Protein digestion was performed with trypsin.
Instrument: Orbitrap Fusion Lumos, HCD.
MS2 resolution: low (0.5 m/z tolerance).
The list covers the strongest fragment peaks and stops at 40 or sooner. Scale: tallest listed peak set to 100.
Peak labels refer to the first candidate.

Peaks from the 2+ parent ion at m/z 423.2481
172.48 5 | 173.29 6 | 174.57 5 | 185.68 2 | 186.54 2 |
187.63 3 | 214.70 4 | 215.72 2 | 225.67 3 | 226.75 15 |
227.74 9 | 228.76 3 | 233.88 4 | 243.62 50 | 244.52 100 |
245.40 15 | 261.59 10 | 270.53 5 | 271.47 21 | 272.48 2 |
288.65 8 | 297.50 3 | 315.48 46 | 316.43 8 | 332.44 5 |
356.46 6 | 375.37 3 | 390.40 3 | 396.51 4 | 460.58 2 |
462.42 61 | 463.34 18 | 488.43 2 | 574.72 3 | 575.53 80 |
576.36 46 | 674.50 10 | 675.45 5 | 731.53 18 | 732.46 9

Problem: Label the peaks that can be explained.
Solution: 244.52 y2, 271.47 b4, 288.65 y5++, 297.50 y3-H2O, 315.48 y3, 356.46 a5, 462.42 y4, 463.34 y4 M+1, 575.53 y5, 674.50 y6, 675.45 y6 M+1, 731.53 y7, 732.46 y7 M+1

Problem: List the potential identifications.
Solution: GGGVIFAPK
Match probability: 99%
Also possible: -

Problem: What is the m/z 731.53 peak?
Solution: Assignment for m/z 731.53: y7, i.e. the last 7 residues (GVIFAPK), charge 1+.